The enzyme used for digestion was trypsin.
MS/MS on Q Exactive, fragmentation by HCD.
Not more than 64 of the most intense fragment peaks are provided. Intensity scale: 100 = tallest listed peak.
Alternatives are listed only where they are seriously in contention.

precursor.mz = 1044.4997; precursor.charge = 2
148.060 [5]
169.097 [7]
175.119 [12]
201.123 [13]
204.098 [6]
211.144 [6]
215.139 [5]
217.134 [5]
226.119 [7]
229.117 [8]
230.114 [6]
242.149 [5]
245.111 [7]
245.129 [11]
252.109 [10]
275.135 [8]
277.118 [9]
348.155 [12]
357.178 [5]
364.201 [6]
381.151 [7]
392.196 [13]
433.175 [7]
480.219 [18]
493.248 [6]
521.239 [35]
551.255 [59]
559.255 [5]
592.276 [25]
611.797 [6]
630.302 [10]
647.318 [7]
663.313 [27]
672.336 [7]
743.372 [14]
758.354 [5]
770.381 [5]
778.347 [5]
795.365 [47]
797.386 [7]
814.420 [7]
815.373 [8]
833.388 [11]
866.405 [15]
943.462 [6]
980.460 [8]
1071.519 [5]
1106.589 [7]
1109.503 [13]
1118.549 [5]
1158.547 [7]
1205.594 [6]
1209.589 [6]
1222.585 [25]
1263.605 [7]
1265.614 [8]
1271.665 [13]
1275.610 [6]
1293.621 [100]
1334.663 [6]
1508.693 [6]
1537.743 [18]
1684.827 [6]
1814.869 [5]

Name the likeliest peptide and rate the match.
HNEVAPGQFEIAPFFEAAN
Confidence: 0.99
Runners-up: none close

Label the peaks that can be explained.
169.097: int(AP)
201.123: int(EV-CO)
204.098: y2
217.134: int(PF-CO)
226.119: int(APG)
229.117: int(EV)
245.129: int(PF)
252.109: b2
275.135: y3
277.118: int(FE)
348.155: int(FEA)
381.151: b3
392.196: int(PFF)
480.219: b4
521.239: int(PFFE)
551.255: b5
559.255: int(PGQFE)
592.276: int(PFFEA)
611.797: b11++
630.302: b6-H2O
647.318: b12++
663.313: int(PFFEAA)
672.336: int(PGQFEI)
778.347: y7-NH3
795.365: y7
815.373: b8-H2O
833.388: b8
866.405: y8
980.460: b9
1109.503: b10
1222.585: b11
1275.610: b12-H2O
1293.621: b12
1537.743: b14
1684.827: b15

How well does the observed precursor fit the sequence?
Using the theoretical m/z of 1044.4947, one obtains an error of +4.8 ppm.